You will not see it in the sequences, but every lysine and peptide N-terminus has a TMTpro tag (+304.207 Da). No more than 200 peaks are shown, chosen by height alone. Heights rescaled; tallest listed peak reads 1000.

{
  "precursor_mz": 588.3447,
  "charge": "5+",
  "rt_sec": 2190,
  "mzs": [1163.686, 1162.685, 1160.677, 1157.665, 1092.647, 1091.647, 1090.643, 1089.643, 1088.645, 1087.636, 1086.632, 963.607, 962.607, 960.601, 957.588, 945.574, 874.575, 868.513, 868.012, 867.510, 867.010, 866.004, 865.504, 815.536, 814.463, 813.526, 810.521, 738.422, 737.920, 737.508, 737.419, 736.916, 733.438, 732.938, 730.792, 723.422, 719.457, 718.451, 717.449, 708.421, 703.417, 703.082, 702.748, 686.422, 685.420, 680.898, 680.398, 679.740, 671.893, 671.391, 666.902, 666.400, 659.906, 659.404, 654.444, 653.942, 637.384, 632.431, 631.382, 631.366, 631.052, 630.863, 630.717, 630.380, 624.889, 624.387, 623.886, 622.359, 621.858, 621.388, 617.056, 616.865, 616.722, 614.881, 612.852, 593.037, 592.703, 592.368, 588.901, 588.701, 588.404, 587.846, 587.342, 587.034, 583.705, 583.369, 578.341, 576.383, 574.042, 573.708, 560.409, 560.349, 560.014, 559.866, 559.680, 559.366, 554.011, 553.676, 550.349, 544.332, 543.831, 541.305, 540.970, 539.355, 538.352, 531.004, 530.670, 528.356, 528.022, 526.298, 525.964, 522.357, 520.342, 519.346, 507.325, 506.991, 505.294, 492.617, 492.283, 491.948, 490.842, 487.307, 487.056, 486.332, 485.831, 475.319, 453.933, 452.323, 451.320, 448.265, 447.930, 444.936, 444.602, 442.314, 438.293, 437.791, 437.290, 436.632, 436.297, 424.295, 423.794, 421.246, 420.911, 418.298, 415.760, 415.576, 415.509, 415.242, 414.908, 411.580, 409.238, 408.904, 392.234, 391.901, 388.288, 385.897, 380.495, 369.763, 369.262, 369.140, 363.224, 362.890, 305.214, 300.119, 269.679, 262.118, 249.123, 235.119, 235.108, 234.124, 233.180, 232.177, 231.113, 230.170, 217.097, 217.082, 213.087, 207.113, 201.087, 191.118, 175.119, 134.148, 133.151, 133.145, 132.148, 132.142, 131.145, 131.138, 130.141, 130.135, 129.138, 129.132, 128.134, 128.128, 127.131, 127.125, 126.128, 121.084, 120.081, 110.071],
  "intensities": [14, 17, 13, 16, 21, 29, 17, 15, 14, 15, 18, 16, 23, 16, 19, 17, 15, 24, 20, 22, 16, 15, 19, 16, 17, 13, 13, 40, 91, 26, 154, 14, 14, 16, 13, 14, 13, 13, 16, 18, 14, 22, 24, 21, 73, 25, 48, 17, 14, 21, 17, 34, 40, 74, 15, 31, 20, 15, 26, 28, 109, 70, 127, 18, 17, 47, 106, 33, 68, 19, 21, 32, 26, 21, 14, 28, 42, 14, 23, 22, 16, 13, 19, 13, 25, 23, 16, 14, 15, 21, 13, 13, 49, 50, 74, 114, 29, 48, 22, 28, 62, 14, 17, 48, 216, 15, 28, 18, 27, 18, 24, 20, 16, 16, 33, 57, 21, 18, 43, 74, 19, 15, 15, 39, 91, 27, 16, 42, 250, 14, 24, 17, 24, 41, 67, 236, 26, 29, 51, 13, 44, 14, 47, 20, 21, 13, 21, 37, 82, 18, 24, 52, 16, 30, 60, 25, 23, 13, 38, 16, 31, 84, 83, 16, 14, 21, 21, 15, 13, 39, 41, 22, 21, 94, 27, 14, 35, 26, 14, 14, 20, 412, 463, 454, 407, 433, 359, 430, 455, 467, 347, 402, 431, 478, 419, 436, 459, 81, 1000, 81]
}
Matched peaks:
110.071	imm(H)
120.081	imm(F)
121.084	imm(F) M+1
126.128	reporter ion
127.125	reporter ion
127.131	reporter ion
128.128	reporter ion
128.134	reporter ion
129.132	reporter ion
129.138	reporter ion
130.135	reporter ion
130.141	reporter ion
131.138	reporter ion
131.145	reporter ion
132.142	reporter ion
132.148	reporter ion
133.145	reporter ion
133.151	reporter ion
134.148	reporter ion
201.087	int. AE
207.113	int. FS-CO
213.087	int. PD
217.097	int. FS-H2O
234.124	int. NF-CO
235.108	int. FS
235.119	int. HP
262.118	int. NF
300.119	int. PDS
305.214	intact tag
362.890	b4+++
363.224	b4+++ M+1
369.262	b1++
369.763	b1++ M+1
391.901	b5+++
392.234	b5+++ M+1
420.911	b6+++
421.246	b6+++ M+1
437.791	b2++
438.293	b2++ M+1
442.314	y2++
451.320	y1
452.323	y1 M+1
453.933	b7+++
485.831	y3++
486.332	y3++ M+1
491.948	b8+++
492.283	b8+++ M+1
492.617	b8+++ M+2
520.342	int. SK
540.970	b9+++
541.305	b9+++ M+1
543.831	b4++
544.332	b4++ M+1
559.366	y4++
559.866	y4++ M+1
578.341	b5-H2O++
614.881	y5-H2O++
621.858	b6-H2O++
622.359	b6-H2O++ M+1
623.886	y5++
624.387	y5++ M+1
624.889	y5++ M+2
630.863	b6++
631.366	b6++ M+1
659.404	y6++
659.906	y6++ M+1
671.391	b7-H2O++
671.893	b7-H2O++ M+1
680.398	b7++
680.898	b7++ M+1
732.938	y7++
733.438	y7++ M+1
737.419	b8++
737.920	b8++ M+1
738.422	b8++ M+2
874.575	b2
Putative IDs:
- KHPDSSVNFAEFSKK, very high
Modified residues: only the fixed ones
Chemical formula: C109[13C]28H217N25[15N]8O36
Mass error: +0.2 ppm
Bond coverage: 13 of 14
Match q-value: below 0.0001
Protein: High mobility group protein B2 (HMGB2, P26583)

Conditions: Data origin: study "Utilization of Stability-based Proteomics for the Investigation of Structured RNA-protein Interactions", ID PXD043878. The origin of the sample is Homo sapiens. Recorded for this sample: strain: LNCaP; material: nuclear lysate. Digestion was done with trypsin. Spectra from Orbitrap Exploris 480, fragmentation method HCD.